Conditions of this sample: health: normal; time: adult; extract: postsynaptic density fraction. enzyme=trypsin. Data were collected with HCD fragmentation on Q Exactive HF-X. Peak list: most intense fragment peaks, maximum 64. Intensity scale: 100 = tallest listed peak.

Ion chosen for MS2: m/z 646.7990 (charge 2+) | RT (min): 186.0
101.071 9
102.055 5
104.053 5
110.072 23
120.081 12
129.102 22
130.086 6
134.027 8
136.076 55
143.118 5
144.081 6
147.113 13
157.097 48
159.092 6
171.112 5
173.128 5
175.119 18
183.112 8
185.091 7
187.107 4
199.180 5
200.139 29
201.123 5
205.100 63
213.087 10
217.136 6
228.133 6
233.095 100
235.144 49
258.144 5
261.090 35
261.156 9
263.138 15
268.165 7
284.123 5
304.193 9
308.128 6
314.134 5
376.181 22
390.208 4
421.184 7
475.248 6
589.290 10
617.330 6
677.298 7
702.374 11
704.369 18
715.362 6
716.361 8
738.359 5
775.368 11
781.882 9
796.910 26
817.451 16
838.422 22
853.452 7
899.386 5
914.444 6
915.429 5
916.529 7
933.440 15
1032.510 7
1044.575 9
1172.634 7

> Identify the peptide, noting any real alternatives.
VC[+58.0055]VGTWNVN[+0.9840]GGK (prob. 98%)

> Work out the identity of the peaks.
| m/z | ion |
|---|---|
| 147.113 | y1 |
| 261.156 | y3 |
| 376.181 | y4 |
| 475.248 | y5 |
| 589.290 | y6 |
| 775.368 | y7 |
| 933.440 | y9 |
| 1032.510 | y10 |
| 261.090 | b2 |
| 129.102 | y1-H2O |
| 130.086 | y1-NH3 |
| 187.107 | y2-NH3 |
| 915.429 | y9-H2O |
| 233.095 | a2 |
| 258.144 | int VGT |
| 159.092 | W immonium |